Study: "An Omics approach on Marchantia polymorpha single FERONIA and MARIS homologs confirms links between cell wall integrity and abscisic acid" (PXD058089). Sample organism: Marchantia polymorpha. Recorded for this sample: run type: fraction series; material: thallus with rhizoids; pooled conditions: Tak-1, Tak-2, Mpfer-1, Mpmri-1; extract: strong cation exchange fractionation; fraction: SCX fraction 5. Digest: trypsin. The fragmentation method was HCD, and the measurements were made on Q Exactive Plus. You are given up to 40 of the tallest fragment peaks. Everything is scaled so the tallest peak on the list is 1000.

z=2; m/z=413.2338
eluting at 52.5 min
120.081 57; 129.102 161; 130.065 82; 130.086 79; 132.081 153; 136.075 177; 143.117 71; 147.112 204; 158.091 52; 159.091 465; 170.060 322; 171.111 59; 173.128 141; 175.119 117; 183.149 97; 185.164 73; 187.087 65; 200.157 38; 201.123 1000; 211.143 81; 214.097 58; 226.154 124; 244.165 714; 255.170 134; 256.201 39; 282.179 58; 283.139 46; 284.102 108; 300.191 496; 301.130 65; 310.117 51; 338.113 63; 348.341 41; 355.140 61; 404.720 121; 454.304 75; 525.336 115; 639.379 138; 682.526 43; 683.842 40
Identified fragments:
244.165  y2
159.091  immonium W
147.112  y1
129.102  y1-H2O
639.379  y6
226.154  y2-H2O
404.720  prec-NH3++
525.336  y5
284.102  b2-NH3
130.086  y1-NH3
454.304  y4
301.130  b2
355.140  b3-NH3
282.179  int(API)
283.139  int(NAP)
Rank 1: WNAPIPK
Match confidence: firm, 99%
Chemical formula: C40H60N10O9
Bonds covered: 5 of 6
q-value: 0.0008